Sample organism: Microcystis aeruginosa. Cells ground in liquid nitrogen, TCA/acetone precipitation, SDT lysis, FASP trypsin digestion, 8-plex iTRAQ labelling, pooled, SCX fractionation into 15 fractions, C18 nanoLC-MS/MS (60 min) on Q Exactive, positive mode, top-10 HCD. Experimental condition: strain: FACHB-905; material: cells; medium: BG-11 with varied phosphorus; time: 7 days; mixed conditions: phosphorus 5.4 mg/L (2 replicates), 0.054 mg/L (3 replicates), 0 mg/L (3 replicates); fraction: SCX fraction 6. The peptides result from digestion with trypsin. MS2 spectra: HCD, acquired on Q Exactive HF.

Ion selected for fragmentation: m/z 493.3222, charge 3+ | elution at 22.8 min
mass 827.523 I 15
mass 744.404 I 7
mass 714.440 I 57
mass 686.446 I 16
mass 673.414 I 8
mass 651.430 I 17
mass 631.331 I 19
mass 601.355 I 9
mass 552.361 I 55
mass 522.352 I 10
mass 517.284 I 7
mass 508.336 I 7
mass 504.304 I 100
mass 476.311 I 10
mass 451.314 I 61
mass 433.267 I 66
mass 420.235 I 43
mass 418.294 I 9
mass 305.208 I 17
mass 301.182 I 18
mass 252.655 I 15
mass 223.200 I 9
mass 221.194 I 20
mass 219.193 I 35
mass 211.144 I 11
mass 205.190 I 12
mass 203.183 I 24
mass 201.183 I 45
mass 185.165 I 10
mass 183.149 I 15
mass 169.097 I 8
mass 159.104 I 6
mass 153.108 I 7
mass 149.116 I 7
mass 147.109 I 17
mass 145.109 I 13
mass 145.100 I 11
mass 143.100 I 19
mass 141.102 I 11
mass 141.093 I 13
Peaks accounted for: 451.314 y1 | 552.361 y2 | 651.430 y3 | 433.267 b1 | 504.304 b2 | 601.355 b3 | 714.440 b4 | 827.523 b5 | 476.311 a2 | 686.446 a4 | 141.102 int. AP-CO | 169.097 int. AP | 183.149 int. PL-CO | 211.144 int. PL | 305.208 intact tag
Potential peptides:
- (itraq8)-QAPLLVTK(itraq8) (confidence 99%)
Modified residues: an iTRAQ 8-plex tag on the N-terminus and an iTRAQ 8-plex tag on K8 | Elemental formula: C54[13C]14H120N16[15N]2O17 | Intensity explained: 55% | Bond coverage: 7 of 7 | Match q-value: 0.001 | Source protein: proton-translocating NAD(P)(+) transhydrogenase (MAE_61960, B0JKG4) | Protein positions: 264-271 | Species: Microcystis aeruginosa | Observed mass: 1476.945 Da